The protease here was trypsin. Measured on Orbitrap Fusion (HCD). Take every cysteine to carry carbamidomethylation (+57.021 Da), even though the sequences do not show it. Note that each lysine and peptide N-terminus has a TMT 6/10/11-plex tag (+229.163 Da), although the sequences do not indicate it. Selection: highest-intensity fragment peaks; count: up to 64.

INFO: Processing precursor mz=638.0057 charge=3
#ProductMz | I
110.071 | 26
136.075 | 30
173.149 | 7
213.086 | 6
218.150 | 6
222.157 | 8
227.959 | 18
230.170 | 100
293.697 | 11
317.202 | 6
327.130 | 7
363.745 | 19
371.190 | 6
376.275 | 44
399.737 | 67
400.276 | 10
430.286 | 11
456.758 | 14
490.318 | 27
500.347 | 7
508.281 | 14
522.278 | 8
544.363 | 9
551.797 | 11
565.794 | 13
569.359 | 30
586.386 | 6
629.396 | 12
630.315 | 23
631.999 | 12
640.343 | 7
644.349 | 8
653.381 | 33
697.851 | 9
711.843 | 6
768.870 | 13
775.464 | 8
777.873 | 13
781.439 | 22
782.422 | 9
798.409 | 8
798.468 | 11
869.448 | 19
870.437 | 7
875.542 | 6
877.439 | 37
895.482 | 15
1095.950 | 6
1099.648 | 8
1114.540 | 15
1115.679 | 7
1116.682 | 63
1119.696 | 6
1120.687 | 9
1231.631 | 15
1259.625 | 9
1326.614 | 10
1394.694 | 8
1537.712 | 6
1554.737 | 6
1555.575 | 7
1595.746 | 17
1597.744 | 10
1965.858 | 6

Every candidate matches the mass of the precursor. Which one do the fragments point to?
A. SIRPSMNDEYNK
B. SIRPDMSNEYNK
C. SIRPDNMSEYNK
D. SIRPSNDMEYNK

Best fit: C
The b and y ion matches total 16 for A, 18 for B, 21 for C and 15 for D.

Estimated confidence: 99%
Fragment ions: Imm-Y = 136.075; internal PD = 213.086; tag ion = 230.170; b(3)^2+ = 293.697; b(1) = 317.202; internal PDN = 327.130; y(1) = 376.275; b(5)^2+ = 399.737; b(2) = 430.286; b(6)^2+ = 456.758; y(2) = 490.318; b(7)^2+ = 522.278; b(8)^2+ = 565.794; b(3)-NH3 = 569.359; b(3) = 586.386; b(9)^2+ = 630.315; p-H2O^3+ = 631.999; y(3) = 653.381; b(10)^2+ = 711.843; b(11)^2+ = 768.870; b(5)-NH3 = 781.439; y(4) = 782.422; y(11)^2+ = 798.409; b(5) = 798.468; y(5) = 869.448; b(6)-NH3 = 895.482; y(7) = 1114.540; a(9) = 1231.631; b(9) = 1259.625; y(9) = 1326.614